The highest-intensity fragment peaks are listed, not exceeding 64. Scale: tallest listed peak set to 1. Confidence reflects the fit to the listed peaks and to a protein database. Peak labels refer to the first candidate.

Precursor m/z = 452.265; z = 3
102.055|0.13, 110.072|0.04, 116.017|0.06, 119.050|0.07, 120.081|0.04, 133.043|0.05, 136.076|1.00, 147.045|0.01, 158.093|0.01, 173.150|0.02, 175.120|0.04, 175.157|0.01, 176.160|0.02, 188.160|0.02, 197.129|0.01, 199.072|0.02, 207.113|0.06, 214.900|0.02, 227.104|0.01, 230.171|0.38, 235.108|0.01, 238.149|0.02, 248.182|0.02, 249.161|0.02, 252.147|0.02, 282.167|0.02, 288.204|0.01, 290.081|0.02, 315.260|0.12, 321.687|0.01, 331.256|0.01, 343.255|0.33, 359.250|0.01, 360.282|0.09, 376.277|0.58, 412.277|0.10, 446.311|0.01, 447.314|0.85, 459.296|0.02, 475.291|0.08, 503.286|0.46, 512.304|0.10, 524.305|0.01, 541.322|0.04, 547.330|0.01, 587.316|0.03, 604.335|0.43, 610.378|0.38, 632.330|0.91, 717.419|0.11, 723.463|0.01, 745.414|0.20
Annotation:
| m/z | ion |
|---|---|
| 102.06 | imm. E |
| 133.04 | imm. C(cam) |
| 136.08 | imm. Y |
| 207.11 | int YA-CO |
| 230.17 | whole tag |
| 235.11 | int YA |
| 290.08 | int C[+57.0215]E |
| 315.26 | a1 |
| 343.26 | b1 |
| 359.25 | y1-NH3 |
| 376.28 | y1 |
| 447.31 | y2 |
| 475.29 | a2 |
| 503.29 | b2 |
| 604.34 | a3 |
| 610.38 | y3 |
| 632.33 | b3 |
| 717.42 | a4 |
| 723.46 | y4 |
| 745.41 | b4 |
Rank 1: [+229.1629]-LC[+57.0215]ELYAK[+229.1629] (50%); alternatively [+229.1629]-IC[+57.0215]ELYAK[+229.1629] (50%)
Precursor neutral mass: 1353.773 Da

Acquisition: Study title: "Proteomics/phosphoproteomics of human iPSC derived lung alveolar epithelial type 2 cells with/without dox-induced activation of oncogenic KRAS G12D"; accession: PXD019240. The sample material stems from Homo sapiens. Sample details: strain: iPSC line with NKX2-1 GFP and SFTPC tdTomato reporters; material: iPSC-derived alveolar epithelial type 2 cells; genotype: doxycycline-inducible KRAS G12D in AAVS1; extract: whole proteome; tmt mix: doxycycline vs vehicle. The digest was prepared with trypsin. Source instrument: Q Exactive HF-X. Where isotope peaks gave a fragment's charge, it was converted to its singly charged m/z.